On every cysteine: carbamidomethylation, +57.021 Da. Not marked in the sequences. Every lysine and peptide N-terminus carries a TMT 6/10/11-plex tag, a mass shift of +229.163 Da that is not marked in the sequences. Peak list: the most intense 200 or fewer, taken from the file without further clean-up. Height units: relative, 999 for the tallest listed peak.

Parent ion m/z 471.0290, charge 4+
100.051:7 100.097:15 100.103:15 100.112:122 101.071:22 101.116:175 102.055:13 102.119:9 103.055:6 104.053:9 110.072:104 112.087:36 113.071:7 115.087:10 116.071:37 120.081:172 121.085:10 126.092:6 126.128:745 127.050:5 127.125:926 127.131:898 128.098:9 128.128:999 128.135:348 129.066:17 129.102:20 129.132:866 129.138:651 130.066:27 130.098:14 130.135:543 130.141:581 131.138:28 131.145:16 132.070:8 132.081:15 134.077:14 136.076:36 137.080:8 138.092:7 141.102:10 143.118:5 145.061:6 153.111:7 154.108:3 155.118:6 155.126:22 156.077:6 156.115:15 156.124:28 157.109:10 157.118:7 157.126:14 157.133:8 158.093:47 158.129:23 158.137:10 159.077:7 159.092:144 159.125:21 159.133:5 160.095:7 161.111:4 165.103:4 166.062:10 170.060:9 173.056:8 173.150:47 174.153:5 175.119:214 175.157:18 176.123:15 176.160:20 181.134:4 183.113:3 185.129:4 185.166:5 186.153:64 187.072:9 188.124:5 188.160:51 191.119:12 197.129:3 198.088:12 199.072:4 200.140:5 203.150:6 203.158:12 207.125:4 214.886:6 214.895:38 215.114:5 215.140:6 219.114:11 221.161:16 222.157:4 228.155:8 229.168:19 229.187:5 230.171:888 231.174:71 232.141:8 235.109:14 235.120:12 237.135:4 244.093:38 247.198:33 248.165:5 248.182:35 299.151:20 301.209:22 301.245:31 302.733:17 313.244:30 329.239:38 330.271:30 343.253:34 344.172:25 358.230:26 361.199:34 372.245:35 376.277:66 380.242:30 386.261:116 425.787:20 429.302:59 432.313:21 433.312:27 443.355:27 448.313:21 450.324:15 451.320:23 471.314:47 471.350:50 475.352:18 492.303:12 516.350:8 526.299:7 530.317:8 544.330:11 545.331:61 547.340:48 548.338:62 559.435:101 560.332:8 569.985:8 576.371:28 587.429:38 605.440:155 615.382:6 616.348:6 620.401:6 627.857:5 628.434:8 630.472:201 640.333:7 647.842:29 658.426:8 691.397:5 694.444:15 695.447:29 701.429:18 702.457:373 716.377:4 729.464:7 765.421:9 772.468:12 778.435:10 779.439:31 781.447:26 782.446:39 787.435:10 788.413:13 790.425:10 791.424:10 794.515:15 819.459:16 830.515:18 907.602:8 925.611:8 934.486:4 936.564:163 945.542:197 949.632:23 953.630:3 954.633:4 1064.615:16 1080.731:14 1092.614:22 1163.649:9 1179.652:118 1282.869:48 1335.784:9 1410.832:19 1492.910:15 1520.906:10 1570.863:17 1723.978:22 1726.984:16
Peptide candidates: {"KDGADFAKWR": "99%"}
PTMs: only the fixed ones
Molecular formula: C78[13C]12H140N19[15N]3O21
Monoisotopic mass: 1880.0877 Da
Explained intensity: 74%
Cleavages seen: 9 of 9
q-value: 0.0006
Precursor neutral mass: 1880.087 Da
Order taken from the database: none
Assigned peaks: 112.087 = imm. R-NH3; 120.081 = imm. F; 121.085 = imm. F 13C; 126.128 = reporter; 127.125 = reporter; 127.131 = reporter; 128.128 = reporter; 128.135 = reporter; 129.132 = reporter; 129.138 = reporter; 130.135 = reporter; 130.141 = reporter; 131.138 = reporter; 131.145 = reporter; 157.109 = y_1-H2O; 158.093 = y_1-NH3; 159.092 = imm. W; 160.095 = imm. W 13C; 175.119 = y_1; 176.123 = y_1 13C; 230.171 = cleaved tag; 231.174 = cleaved tag 13C; 244.093 = internal DGA; 344.172 = y_2-NH3; 361.199 = y_2; 380.242 = b_3^2; 526.299 = y_6^2; 559.435 = a_1; 576.371 = internal FAK; 587.429 = b_1; 615.382 = internal AKW; 647.842 = y_9^2; 691.397 = internal DFAK; 701.429 = y_3-NH3; 702.457 = b_2; 772.468 = y_4-NH3; 830.515 = b_4; 936.564 = y_5; 945.542 = b_5; 1064.615 = a_6; 1092.614 = b_6; 1163.649 = b_7; 1179.652 = y_8; 1492.910 = a_8; 1520.906 = b_8

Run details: Organism: Homo sapiens. Recorded for this sample: strain: iPSC line with NKX2-1 GFP and SFTPC tdTomato reporters; material: iPSC-derived alveolar epithelial type 2 cells; genotype: doxycycline-inducible KRAS G12D in AAVS1; extract: whole proteome; tmt mix: doxycycline vs vehicle. The digest was prepared with trypsin. Mass spectrometer used: Q Exactive HF-X. Peaks come from MaxQuant's processed lists, in which most multiply charged fragments are given as 1+.